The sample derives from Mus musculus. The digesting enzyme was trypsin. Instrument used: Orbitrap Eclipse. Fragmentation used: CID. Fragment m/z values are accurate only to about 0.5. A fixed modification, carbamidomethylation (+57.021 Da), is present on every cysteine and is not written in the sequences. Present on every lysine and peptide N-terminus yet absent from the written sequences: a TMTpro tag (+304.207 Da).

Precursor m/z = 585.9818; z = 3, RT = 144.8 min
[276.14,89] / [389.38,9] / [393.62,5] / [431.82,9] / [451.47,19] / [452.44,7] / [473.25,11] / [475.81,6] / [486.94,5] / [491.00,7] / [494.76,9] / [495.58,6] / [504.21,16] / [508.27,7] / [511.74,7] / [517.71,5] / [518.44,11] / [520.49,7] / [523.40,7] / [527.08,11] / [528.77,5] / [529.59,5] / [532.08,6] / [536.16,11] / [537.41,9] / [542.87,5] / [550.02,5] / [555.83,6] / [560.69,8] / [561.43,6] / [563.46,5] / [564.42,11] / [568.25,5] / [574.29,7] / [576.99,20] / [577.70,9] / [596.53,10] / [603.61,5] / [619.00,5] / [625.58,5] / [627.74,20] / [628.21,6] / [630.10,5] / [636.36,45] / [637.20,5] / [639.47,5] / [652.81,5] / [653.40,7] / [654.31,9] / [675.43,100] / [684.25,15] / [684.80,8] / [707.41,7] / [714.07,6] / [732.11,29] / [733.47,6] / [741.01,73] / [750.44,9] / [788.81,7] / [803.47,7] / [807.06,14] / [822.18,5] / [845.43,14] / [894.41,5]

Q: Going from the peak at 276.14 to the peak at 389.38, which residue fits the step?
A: They sit 113.24 apart, and that matches leucine or isoleucine (L/I) (residue mass 113.08).

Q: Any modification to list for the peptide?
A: None.

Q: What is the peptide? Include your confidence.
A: {"AFLPESGFTILPC": 0.99}

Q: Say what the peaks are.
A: 276.14 = y2 | 389.38 = y3 | 504.21 = b7^2+ | 523.40 = b2 | 577.70 = b8^2+ | 627.74 = b9^2+ | 636.36 = b3 | 637.20 = b3 isotope | 675.43 = b10-H2O^2+ | 684.80 = b10^2+ | 732.11 = b11-H2O^2+ | 733.47 = b4 | 741.01 = b11^2+ | 750.44 = y6 | 894.41 = y8

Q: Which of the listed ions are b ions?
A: b2, b3, b4, b7, b8, b9, b10 and b11.